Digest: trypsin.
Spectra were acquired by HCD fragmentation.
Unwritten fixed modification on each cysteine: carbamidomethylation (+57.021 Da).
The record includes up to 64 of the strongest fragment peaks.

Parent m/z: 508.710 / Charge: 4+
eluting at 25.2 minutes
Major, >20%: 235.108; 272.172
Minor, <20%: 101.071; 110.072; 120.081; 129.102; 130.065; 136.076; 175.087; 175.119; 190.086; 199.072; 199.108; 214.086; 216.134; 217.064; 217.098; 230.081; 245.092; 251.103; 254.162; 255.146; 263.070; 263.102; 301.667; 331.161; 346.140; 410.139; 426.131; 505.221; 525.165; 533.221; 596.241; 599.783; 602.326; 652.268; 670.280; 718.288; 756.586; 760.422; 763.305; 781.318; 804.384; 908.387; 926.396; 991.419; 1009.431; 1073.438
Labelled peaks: {"imm. Q": 101.07, "imm. H": 110.07, "imm. F": 120.08, "imm. Y": 136.08, "y1": 175.12, "int SK": 216.13, "a2": 235.11, "b2-H2O": 245.09, "y2-H2O": 254.16, "y2-NH3": 255.15, "int M(ox)D": 263.07, "b2": 263.10, "y2": 272.17, "y5++": 301.67, "int DSK": 331.16, "b3-CH4SO": 346.14, "b3": 410.14, "int M(ox)DY": 426.13, "b4": 525.17, "y5": 602.33, "y7": 804.38}
Sequences that fit: {"DFM(ox)DYM(ox)GAQHSDSKDPR": "90%"}
Monoisotopic mass: 2030.8098 Da; Bonds covered: 7 of 16; Protein's organism: Homo sapiens